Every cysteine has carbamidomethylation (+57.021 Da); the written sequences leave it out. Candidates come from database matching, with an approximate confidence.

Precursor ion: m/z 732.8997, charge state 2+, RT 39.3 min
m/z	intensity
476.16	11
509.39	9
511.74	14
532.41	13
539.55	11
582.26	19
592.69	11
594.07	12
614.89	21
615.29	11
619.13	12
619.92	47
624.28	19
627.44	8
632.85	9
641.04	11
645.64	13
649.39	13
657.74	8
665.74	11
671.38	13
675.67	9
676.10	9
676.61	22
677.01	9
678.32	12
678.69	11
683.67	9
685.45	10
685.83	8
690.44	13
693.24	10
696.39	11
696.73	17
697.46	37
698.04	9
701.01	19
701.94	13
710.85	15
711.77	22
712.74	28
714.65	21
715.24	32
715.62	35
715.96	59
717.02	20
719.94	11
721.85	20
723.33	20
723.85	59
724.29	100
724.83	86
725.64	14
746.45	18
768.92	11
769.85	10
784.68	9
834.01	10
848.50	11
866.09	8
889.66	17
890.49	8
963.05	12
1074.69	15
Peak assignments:
532.41: y6
746.45: y8
724.29: prec-H2O(2+)
724.83: prec-NH3(2+)
Match: ISSSGSVTTIAGGISK
Certainty: 0.90
Other candidates: none in contention
Monoisotopic mass: 1463.7831 Da | Intensity explained: 18%

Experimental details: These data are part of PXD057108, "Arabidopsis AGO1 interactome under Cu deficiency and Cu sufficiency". The sample comes from Arabidopsis thaliana. Sample details: strain: Col-0; material: seedlings; time: 12 days growth; extract: Strep-Tactin affinity purification of TST-AGO1 complexes. Protein digestion was performed with trypsin. These are CID spectra acquired on Orbitrap Fusion. MS2 resolution: low (0.5 m/z tolerance).